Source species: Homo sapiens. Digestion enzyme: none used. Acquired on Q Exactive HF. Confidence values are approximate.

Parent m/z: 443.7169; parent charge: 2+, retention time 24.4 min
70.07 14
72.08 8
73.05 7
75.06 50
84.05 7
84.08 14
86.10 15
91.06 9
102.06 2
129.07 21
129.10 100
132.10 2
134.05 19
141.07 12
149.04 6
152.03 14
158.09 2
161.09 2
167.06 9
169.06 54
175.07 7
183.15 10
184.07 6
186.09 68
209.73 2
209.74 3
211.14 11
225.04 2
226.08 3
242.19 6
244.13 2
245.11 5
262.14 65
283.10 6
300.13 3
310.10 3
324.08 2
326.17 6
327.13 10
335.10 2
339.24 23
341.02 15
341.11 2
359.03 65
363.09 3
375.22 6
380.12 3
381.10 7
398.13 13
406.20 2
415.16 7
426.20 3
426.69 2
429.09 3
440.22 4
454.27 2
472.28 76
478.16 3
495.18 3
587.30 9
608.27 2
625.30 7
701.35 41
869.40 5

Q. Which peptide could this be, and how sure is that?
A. GQNDPLKD (very strong, 99%)

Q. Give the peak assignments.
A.
ion	m/z
y4	472.28
b2	186.09
y2	262.14
b2-NH3	169.06
y6	701.35
int. PLK	339.24
y1	134.05
imm. L/I	86.10
imm. K-NH3	84.08
imm. P	70.07
b4-NH3	398.13
int. PL	211.14
int. NDP	327.13
int. PL-CO	183.15
y5	587.30
b4	415.16
b6	625.30
imm. Q-NH3	84.05
int. LK	242.19
int. DPL	326.17
b3-NH3	283.10
y3	375.22
y2-NH3	245.11
int. NDPL	440.22
b3	300.13
b5-NH3	495.18
y7-H2O^2	406.20
a2	158.09
y4-H2O	454.27
b6-NH3	608.27
y2-H2O	244.13

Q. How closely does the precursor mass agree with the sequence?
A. m/z (calc) = 443.7169; error = 0.0 ppm.

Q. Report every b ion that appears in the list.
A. b2, b3, b4 and b6.

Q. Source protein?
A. Microtubule-associated protein 4 (MAP4, P27816), residues 167 to 174.

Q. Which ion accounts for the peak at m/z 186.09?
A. m/z 186.09 is identified as b2, representing the first 2 residues (GQ), charge 1+.